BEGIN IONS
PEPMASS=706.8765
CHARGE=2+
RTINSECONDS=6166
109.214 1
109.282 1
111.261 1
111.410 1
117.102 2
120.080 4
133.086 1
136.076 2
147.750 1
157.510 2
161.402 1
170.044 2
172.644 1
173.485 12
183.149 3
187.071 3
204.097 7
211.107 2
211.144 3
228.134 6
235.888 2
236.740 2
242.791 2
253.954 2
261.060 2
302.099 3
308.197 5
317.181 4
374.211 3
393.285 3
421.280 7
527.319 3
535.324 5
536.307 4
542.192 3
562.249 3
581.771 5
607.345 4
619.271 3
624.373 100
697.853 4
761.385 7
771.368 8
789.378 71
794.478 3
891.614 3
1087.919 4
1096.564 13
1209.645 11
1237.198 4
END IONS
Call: VQFDEGLPPILNA
How sure: 99%
Monoisotopic mass: 1411.7347 Da; Precursor error: +2.6 ppm; Matched intensity: 79%; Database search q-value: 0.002; From protein: ATP synthase F(1) complex subunit beta, mitochondrial (ATP5F1B, P06576); Residues: 73-85; Protein's organism: Homo sapiens; Neutral mass: 1411.738 Da
Marked peaks:
| m/z | ion |
|---|---|
| 624.37 | y(6) |
| 789.38 | b(7) |
| 1096.56 | b(10) |
| 1209.65 | b(11) |
| 771.37 | b(7)-H2O |
| 761.39 | a(7) |
| 421.28 | internal LPPI |
| 204.10 | y(2) |
| 228.13 | b(2) |
| 535.32 | internal PPILN |
| 308.20 | internal LPP |
| 317.18 | y(3) |
| 120.08 | immonium F |
| 607.35 | y(6)-NH3 |
| 794.48 | y(8) |
| 302.10 | internal DEG |
| 183.15 | internal LP-CO |
| 527.32 | y(5) |
| 211.14 | internal LP |
| 187.07 | y(2)-NH3 |
| 619.27 | b(5) |
| 211.11 | b(2)-NH3 |

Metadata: Species of origin: Homo sapiens. Recorded for this sample: run type: fraction series; strain: SK-N-MC expressing HLA-A*02:01; material: cells; health: Ewing sarcoma; treatment: untreated; extract: HLA class I peptides (bb7.2 immunoprecipitation); fraction: 3. The samples were not digested with a protease. Instrument: Orbitrap Fusion.